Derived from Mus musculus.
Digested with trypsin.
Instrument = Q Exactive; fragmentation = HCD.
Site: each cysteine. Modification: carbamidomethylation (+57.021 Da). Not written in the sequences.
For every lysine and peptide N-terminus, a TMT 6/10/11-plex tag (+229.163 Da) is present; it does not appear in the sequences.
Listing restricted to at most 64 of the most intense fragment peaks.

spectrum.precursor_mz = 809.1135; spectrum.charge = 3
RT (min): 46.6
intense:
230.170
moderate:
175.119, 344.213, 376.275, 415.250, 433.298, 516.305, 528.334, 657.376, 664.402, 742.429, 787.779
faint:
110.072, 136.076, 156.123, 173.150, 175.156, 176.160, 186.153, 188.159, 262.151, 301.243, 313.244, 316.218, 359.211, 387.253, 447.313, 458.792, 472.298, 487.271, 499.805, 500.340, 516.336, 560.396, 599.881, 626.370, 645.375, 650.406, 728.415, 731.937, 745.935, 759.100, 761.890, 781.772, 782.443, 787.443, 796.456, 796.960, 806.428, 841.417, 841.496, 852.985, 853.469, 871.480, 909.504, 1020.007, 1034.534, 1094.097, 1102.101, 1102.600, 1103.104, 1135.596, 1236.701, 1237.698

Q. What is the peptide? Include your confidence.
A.
1. NAIEALKEYEPEM(ox)GK (0.90)
2. NAIEALKEYEP(ox)EMGK (0.10)

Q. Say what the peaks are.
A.
376.275,y1
433.298,y2
806.428,y5
344.213,b1
415.250,b2
528.334,b3
657.376,b4
728.415,b5
841.496,b6
599.881,b7 2+
664.402,b8 2+
745.935,b9 2+
516.336,y3-CH4SO
645.375,y4-CH4SO
742.429,y5-CH4SO
1034.534,y7-CH4SO
316.218,a1
387.253,a2
500.340,a3
787.779,prec-CH4SO 3+
136.076,imm(Y)
230.170,tag ion

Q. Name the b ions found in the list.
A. b1, b2, b3, b4, b5, b6, b7, b8 and b9.

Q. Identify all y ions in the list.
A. y1, y2 and y5.

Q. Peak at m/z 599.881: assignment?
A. The ion observed at m/z 599.881 is b7 2+. It represents the first 7 residues (NAIEALK), charge 2+.

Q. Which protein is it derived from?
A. Sarcoplasmic/endoplasmic reticulum calcium ATPase 1 (Atp2a1, Q8R429), residues 114 to 128 (not unique: other genes encoding it, 1).